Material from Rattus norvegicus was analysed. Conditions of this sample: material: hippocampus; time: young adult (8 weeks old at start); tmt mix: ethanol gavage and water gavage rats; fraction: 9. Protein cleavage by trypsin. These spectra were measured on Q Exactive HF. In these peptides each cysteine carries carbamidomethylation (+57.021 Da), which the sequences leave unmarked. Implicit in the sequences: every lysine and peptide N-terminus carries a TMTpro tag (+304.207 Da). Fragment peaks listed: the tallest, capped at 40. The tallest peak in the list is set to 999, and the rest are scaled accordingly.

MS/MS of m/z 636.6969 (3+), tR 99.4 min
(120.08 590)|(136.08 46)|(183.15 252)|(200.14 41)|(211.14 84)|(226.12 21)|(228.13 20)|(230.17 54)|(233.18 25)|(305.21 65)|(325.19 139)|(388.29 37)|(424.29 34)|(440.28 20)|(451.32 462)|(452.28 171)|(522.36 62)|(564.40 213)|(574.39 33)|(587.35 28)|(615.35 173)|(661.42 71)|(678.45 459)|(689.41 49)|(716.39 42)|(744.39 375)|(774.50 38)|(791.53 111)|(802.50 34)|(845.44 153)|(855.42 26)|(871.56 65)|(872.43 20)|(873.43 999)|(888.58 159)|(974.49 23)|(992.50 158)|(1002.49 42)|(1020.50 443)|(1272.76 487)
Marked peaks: {"451.32": "y1 +K", "564.40": "y2 +L", "678.45": "y3 +N", "791.53": "y4 +I", "888.58": "y5 +P", "452.28": "b1 +F", "615.35": "b2 +Y", "744.39": "b3 +E", "873.43": "b4 +E", "1020.50": "b5 +F", "661.42": "y3-NH3", "774.50": "y4-NH3", "871.56": "y5-NH3", "855.42": "b4-H2O", "1002.49": "b5-H2O", "424.29": "a1", "587.35": "a2", "716.39": "a3", "845.44": "a4", "992.50": "a5", "183.15": "int. PI-CO", "200.14": "int. IN-CO", "211.14": "int. PI", "228.13": "int. IN", "325.19": "int. PIN", "120.08": "immonium F", "136.08": "immonium Y", "305.21": "intact tag"}
Putative peptide: FYEEFPINLK
Probability: 99%
Matched intensity: 86% | Backbone bonds with an ion: 9 of 9 | Protein match: N-acetylgalactosamine-6-sulfatase (Galns, Q32KJ6) | Position in protein: 191-200